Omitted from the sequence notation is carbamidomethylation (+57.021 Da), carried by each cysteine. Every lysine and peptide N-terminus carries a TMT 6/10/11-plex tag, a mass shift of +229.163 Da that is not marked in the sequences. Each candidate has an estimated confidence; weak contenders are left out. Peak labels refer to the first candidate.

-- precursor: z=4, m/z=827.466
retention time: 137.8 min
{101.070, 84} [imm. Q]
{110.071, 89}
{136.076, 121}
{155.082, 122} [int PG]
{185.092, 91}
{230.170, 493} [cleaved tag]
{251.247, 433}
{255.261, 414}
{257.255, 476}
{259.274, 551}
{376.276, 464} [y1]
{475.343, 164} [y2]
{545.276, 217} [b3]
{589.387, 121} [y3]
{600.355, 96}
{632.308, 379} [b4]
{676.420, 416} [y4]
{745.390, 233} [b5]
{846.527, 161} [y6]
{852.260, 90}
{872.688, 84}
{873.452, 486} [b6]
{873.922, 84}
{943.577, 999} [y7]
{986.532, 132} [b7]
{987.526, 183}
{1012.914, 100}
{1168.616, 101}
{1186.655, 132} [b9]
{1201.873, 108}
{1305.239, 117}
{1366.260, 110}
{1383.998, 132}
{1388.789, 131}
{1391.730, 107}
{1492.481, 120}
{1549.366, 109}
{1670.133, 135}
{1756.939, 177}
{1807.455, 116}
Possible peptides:
- EADSLQLTVKPM[Oxidation]SSVTTTPGLSNVK (confidence 99%)
PTMs: oxidation on M12 | Elemental formula: C135[13C]12H251N32[15N]3O47S | Theoretical neutral mass: 3305.8361 Da | Bond coverage: 12 of 24 | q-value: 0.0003 | Protein: Uncharacterized protein (MGAL_10B030373, A0A8B6DR16) | Position in protein: 1172-1196 | Taxon: Mytilus galloprovincialis | Measured neutral mass: 3305.835 Da

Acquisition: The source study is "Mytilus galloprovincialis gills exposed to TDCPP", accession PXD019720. Source species: Mytilus galloprovincialis. The sample: run type: fraction series; material: gills; mixed conditions: control, solvent control (acetone) and TDCPP 10 µg/L at 7 and 28 days; extract: high pH reversed-phase peptide fraction; fraction: fraction 6. The digest was prepared with trypsin. Recorded on LTQ Orbitrap Elite.